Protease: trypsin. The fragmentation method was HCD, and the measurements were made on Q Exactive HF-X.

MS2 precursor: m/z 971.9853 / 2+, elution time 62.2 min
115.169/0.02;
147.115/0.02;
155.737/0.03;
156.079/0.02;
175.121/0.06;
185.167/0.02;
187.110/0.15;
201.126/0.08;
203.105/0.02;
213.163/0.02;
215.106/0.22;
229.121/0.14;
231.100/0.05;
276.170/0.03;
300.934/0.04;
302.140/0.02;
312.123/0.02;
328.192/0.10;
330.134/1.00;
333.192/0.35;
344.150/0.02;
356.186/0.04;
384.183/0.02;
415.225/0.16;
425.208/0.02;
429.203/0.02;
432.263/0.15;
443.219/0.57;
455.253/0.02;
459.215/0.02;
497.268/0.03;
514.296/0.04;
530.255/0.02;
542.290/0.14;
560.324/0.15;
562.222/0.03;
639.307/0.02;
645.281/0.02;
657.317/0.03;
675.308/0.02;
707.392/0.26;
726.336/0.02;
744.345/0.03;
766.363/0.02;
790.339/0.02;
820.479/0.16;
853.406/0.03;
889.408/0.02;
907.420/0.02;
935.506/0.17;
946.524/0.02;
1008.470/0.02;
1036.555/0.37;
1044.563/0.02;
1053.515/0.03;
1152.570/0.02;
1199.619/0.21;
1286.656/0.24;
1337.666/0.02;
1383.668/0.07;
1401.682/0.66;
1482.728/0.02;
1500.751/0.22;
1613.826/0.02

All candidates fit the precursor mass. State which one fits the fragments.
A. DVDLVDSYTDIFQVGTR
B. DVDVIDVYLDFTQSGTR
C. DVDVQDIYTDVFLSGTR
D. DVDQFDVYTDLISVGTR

Pick A, DVDLVDSYTDIFQVGTR. Matched b and y fragment ions: 22 for A, 11 for B, 7 for C and 7 for D.

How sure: near certain
Identified fragments: 330.13 b3; 1401.68 y12; 443.22 b4; 1036.56 y9; 333.19 y3; 707.39 y6; 1286.66 y11; 1500.75 y13; 215.11 b2; 1199.62 y10; 935.51 y8; 820.48 y7; 415.23 a4; 187.11 a2; 432.26 y4; 560.32 y5; 542.29 b5; 229.12 DL internal; 328.19 VDL internal; 201.13 DL-CO internal; 1383.67 y12-H2O; 175.12 y1; 514.30 a5; 276.17 y2; 657.32 b6; 744.35 b7; 1482.73 y13-H2O; 185.17 LV-CO internal; 425.21 b4-H2O; 213.16 LV internal; 726.34 b7-H2O; 889.41 b8-H2O; 907.42 b8; 312.12 b3-H2O; 302.14 a3; 1613.83 y14; 1008.47 b9; 639.31 b6-H2O